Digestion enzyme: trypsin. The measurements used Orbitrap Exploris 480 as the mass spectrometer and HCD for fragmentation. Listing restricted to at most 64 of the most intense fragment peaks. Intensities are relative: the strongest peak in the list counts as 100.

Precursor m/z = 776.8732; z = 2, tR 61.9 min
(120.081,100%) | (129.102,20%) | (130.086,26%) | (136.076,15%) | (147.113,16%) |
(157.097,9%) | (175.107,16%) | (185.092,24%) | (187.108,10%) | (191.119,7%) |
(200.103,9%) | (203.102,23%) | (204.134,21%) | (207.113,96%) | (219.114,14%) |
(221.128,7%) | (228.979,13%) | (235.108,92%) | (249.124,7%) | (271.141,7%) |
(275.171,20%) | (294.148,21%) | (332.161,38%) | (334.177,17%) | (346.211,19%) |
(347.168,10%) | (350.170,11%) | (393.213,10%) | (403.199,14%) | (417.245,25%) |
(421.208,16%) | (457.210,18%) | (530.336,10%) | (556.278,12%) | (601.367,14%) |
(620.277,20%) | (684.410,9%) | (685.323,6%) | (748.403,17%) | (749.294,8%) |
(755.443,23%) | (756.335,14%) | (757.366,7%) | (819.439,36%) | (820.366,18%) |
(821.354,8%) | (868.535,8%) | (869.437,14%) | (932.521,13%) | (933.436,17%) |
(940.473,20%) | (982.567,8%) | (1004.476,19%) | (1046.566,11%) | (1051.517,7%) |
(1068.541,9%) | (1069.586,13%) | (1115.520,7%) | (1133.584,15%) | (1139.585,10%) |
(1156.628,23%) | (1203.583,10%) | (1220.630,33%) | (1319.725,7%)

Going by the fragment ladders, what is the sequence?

A precursor at m/z 776.8732 with charge 2+ means a neutral mass of 1551.732 Da.

y series, read from the C-terminus, starting from water plus a proton (19.018):
y1 147.113: +128.095 = K
y2 294.148: +147.035 = M(+15.99)
y3 457.210: +163.062 = Y
y4 620.277: +163.067 = Y
y6 820.366: +200.089 = a gap (could be A + E, in either order)
y7 933.436: +113.070 = L/I
y8 1004.476: +71.040 = A
y10 1203.583: +199.107 = a gap (could be A + Q, in either order)
Intact peptide (MH+) less the final y ion: 349.16 = a gap (could be W + Y, in either order)

b ions, from the N-terminus, starting at a proton (1.007):
b2 203.102: +202.095 = a gap (could be A + M, or T + T, in either order)
b3 350.170: +147.068 = F
b4 421.208: +71.038 = A

Joining the ladders at b 421.208 and y 1004.476: 128.06 = Q

These steps get as far as [gap 202.095]FAQAL[gap 200.089]YYM[Oxidation]K, leaving the gaps open. Mass does not tell L from I, so L stands for either.

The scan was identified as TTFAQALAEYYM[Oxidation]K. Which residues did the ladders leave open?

The gap of 202.095 is TT, calculated 202.095.
The gap of 200.089 is AE, calculated 200.080.
The peptide's calculated mass is 1551.728 Da.

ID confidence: secure, 99%
Explained peaks: 120.08 immonium F | 129.10 y_1-H2O | 130.09 y_1-NH3 | 136.08 immonium Y | 147.11 y_1 | 175.11 a_2 | 185.09 b_2-H2O | 203.10 b_2 | 271.14 AQA internal | 294.15 y_2 | 332.16 b_3-H2O | 350.17 b_3 | 393.21 a_4 | 403.20 b_4-H2O | 421.21 b_4 | 457.21 y_3 | 556.28 y_4-CH4SO | 620.28 y_4 | 685.32 y_5-CH4SO | 820.37 y_6 | 869.44 y_7-CH4SO | 933.44 y_7 | 940.47 y_8-CH4SO | 1004.48 y_8 | 1068.54 y_9-CH4SO | 1115.52 y_9-NH3 | 1203.58 y_10
Likely interfering peptide: SFVSSNLAM[Oxidation]ALAAAGK, charge 2, m/z 777.41; its peaks: 204.13 y_2 | 235.11 b_2 | 275.17 y_3 | 334.18 b_3 | 346.21 y_4 | 417.25 y_5 | 601.37 y_7 | 748.40 y_8 | 819.44 y_9 | 932.52 y_10 | 1046.57 y_11 | 1220.63 y_13